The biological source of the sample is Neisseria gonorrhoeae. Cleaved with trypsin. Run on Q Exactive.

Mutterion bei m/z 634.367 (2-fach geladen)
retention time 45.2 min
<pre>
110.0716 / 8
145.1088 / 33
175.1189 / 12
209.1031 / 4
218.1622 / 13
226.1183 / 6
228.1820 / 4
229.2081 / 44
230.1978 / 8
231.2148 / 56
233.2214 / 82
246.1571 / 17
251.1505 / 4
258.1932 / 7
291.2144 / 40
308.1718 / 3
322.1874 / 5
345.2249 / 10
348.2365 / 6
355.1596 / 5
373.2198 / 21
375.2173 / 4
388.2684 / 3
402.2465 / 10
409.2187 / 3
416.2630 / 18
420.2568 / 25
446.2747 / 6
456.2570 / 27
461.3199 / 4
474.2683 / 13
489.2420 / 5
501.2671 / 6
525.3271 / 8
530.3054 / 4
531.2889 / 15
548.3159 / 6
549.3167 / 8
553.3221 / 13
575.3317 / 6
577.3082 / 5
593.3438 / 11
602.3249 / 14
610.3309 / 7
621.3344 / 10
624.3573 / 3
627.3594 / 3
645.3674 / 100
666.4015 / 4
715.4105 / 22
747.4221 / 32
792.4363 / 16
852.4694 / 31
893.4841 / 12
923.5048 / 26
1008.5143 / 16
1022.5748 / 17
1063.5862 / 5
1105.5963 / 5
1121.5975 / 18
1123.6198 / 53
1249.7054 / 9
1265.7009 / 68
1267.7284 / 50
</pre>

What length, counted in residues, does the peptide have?
It has 10 residues.

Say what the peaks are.
| m/z | ion |
|---|---|
| 175.1189 | y_1 +R |
| 489.2420 | y_4 +DQA |
| 602.3249 | y_5 +L |
| 715.4105 | y_6 +L |
| 852.4694 | y_7 +H |
| 923.5048 | y_8 +A |
| 246.1571 | b_1 +[+144.1021]-T |
| 345.2249 | b_2 +V |
| 416.2630 | b_3 +A |
| 553.3221 | b_4 +H |
| 666.4015 | b_5 +L |
| 1022.5748 | b_8 +LDQ |
| 218.1622 | a_1 |
| 388.2684 | a_3 |
| 525.3271 | a_4 |
| 1267.7284 | p |
| 110.0716 | imm. H |
| 145.1088 | cleaved tag |

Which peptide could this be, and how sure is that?
[+144.1021]-TVAHLLDQAR [99%]
Probably co-isolated: [+144.1021]-LDTFPQEK[+144.1021] (2+, m/z 633.35): y_1 291.2144, b_2 373.2198, y_2 420.2568, b_3 474.2683, y_3 548.3159, b_4 621.3344, y_4 645.3674, y_5 792.4363, y_6 893.4841, y_7 1008.5143